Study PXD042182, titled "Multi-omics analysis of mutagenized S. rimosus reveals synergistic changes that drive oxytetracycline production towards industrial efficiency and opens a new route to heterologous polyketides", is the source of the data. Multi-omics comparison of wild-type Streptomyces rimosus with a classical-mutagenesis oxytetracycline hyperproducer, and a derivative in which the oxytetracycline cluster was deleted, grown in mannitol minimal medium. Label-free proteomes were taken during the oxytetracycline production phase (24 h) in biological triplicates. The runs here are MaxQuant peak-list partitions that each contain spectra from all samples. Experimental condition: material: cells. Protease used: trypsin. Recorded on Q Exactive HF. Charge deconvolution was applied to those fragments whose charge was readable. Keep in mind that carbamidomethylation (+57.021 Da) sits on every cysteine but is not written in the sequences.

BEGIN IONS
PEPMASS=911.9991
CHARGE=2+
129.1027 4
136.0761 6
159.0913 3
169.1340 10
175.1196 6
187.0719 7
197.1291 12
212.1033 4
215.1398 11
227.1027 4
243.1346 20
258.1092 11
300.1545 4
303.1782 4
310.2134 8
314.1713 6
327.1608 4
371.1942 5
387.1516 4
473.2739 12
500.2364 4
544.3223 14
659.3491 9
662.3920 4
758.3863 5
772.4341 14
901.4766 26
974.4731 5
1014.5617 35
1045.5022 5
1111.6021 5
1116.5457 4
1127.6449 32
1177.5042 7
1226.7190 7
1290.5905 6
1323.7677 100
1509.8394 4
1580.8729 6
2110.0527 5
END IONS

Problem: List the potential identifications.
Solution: LEAGEPVLLEIDLQGAR - almost certain, 99%

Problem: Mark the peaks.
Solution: 175.1196 is y1 | 303.1782 is y3 | 544.3223 is y5 | 659.3491 is y6 | 772.4341 is y7 | 901.4766 is y8 | 1014.5617 is y9 | 1127.6449 is y10 | 1226.7190 is y11 | 1323.7677 is y12 | 662.3920 is y12^2 | 1509.8394 is y14 | 1580.8729 is y15 | 243.1346 is b2 | 314.1713 is b3 | 371.1942 is b4 | 500.2364 is b5 | 215.1398 is a2 | 169.1340 is int PV-CO | 187.0719 is int GE | 197.1291 is int PV | 227.1027 is int EP | 258.1092 is int EAG | 310.2134 is int PVL | 387.1516 is int EAGE

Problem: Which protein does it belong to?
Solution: Guanylate kinase (gmk, A0ABY3ZAW0), residues 104 to 120.

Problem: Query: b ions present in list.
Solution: b2, b3, b4 and b5.